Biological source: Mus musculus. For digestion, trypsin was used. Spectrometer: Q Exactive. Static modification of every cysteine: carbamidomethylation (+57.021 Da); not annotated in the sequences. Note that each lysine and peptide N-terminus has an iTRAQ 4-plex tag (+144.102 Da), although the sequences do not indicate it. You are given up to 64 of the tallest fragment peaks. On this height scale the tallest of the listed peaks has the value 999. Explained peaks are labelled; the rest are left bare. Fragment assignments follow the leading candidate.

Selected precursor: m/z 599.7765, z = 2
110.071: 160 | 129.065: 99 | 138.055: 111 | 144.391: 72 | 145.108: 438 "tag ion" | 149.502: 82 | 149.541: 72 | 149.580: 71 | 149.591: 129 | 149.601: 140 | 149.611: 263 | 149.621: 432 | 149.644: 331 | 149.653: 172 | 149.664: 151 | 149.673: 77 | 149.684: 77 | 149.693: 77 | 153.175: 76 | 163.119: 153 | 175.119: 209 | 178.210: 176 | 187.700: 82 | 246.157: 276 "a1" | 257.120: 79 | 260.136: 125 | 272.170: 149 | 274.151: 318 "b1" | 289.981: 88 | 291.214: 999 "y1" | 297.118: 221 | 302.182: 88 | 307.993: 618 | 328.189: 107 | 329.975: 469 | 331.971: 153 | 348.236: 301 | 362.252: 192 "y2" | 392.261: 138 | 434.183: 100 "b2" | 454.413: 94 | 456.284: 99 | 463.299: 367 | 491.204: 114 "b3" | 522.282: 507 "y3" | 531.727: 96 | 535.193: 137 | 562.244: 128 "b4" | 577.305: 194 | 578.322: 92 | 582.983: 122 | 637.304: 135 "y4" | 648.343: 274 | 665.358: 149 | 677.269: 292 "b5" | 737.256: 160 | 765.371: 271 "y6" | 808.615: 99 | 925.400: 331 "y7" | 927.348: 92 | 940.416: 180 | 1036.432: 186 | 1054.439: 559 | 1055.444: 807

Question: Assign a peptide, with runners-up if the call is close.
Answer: ECGADCAK
Conf.: 0.99
Competing matches: none

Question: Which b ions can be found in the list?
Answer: b1, b2, b3, b4 and b5.

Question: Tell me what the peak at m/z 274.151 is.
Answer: Ion: b1. m/z: 274.151. Corresponds to the first residue (E), charge 1+.

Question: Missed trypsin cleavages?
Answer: There are none.